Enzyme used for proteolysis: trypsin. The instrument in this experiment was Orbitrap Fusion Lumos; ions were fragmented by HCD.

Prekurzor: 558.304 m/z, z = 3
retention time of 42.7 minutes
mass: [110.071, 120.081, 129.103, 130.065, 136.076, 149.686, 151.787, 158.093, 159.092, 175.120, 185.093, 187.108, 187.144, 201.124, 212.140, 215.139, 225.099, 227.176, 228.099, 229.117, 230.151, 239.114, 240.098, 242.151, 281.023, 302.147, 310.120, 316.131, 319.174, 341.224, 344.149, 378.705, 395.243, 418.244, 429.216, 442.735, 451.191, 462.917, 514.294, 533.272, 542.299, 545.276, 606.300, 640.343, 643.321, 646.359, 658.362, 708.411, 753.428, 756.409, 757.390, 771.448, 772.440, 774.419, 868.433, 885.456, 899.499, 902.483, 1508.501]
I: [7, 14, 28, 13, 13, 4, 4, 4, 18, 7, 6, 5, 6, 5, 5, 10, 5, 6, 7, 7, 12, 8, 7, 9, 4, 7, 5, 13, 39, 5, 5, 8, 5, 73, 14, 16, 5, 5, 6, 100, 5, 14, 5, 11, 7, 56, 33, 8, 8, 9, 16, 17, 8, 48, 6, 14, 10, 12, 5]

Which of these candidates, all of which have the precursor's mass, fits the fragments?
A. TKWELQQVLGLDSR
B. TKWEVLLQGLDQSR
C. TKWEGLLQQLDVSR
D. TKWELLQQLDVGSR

Best fit: D
Compare the matched b and y ions: 4 for A, 3 for B, 3 for C and 12 for D.

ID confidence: firm, 98%
Fragment annotation:
y5	533.272
y4	418.244
y6	646.359
y7	774.419
y3	319.174
b5	658.362
imm W	159.092
b6	771.448
y7-NH3	757.390
y8-H2O(2+)	442.735
y8-NH3	885.456
b4	545.276
WEL internal	429.216
WE internal	316.131
y8	902.483
b2	230.151
b5-H2O	640.343
b7	899.499
LQ internal	242.151
y7-H2O	756.409
y7-H2O(2+)	378.705
b6-H2O	753.428
y1	175.120
y3-NH3	302.147
LL internal	227.176
b8(2+)	514.294
b2-H2O	212.140
WELL internal	542.299
y1-NH3	158.093